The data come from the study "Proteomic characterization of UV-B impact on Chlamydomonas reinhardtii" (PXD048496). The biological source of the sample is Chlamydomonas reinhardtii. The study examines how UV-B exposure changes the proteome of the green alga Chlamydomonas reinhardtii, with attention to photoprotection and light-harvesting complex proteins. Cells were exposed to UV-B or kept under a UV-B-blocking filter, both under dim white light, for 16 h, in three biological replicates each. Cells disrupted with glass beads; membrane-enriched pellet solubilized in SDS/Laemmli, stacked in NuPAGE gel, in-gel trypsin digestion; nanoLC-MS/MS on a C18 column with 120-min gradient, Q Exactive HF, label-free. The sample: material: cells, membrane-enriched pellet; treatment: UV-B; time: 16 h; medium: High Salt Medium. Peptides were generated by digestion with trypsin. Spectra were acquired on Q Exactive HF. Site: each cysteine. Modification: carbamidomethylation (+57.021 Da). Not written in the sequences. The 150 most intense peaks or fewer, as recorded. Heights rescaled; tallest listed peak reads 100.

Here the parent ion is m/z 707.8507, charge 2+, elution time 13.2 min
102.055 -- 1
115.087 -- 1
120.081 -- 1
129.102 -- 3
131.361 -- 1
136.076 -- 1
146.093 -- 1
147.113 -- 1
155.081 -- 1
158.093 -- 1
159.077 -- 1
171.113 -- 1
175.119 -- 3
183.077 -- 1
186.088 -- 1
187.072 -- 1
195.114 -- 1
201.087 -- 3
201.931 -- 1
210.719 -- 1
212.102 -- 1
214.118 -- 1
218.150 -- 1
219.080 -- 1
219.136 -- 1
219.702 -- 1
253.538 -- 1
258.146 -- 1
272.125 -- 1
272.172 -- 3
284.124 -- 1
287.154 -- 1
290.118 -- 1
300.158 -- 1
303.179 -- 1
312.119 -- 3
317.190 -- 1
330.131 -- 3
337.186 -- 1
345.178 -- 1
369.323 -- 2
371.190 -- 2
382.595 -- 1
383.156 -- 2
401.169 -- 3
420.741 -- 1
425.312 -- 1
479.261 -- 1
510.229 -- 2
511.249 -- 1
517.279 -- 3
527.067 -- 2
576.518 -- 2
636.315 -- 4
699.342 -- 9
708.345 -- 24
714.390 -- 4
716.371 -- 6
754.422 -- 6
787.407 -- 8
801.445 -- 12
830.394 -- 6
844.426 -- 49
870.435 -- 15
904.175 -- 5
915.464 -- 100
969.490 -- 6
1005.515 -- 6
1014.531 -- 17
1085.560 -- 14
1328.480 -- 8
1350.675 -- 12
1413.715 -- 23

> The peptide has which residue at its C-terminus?
R (arginine).

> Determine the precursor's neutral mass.
1413.687 Da, the result of (m/z minus 1.00728) times 2.

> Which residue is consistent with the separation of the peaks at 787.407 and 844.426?
The match is glycine (G): gap 57.019, residue mass 57.021.

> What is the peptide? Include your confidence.
EAEAVAGAQAAEAAR
Confidence in the match: almost certain, 99%
Alternative assignments: -

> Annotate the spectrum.
175.119 is y1, 317.190 is y3, 517.279 is y5, 716.371 is y7, 787.407 is y8, 844.426 is y9, 915.464 is y10, 1014.531 is y11, 1085.560 is y12, 201.087 is b2, 330.131 is b3, 401.169 is b4, 699.342 is b8, 158.093 is y1-NH3, 183.077 is b2-H2O, 312.119 is b3-H2O, 383.156 is b4-H2O, 102.055 is a1, 171.113 is int AV, 272.125 is int AEA, 300.158 is int EAV, 371.190 is int AEAV

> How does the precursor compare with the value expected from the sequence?
The calculated value is m/z 707.8497, and the resulting error is +1.4 ppm.

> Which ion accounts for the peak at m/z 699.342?
mz=699.342; ion=b8; description=the first 8 residues (EAEAVAGA), charge 1+

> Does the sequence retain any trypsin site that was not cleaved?
No missed cleavages.